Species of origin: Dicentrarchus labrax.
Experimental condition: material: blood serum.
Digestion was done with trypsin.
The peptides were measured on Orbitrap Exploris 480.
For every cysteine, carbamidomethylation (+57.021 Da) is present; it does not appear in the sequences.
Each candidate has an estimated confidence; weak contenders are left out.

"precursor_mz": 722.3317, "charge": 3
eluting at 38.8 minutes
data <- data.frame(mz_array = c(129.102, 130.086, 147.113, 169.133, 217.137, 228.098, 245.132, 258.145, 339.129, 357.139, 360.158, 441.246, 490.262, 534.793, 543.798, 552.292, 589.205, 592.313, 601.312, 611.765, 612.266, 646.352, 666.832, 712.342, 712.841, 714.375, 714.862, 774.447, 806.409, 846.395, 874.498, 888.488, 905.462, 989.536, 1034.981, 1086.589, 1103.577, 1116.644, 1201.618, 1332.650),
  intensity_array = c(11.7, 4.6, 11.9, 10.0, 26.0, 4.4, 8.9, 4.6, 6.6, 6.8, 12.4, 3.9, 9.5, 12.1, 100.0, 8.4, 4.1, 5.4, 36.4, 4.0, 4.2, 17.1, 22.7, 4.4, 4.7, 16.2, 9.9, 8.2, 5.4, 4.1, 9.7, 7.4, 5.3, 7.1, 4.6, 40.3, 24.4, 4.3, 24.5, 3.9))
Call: DGTTVDCQNAPTVEECLKK (fairly high, 90%)
Modifications: only the fixed ones; Monoisotopic mass: 2163.9776 Da; Precursor error: -2.0 ppm; Observed mass: 2163.973 Da; Cleavage: one end was not made by the enzyme; Order not shown by the fragments: D1-V5, D6-A10, P11-V13, E14-K18
Labelled peaks: y1 +K 147.113, y6 806.409, y9 +PTV 1103.577, y9++ 552.292, y14++ 846.395, y1-H2O 129.102, y1-NH3 130.086, b4-H2O 357.139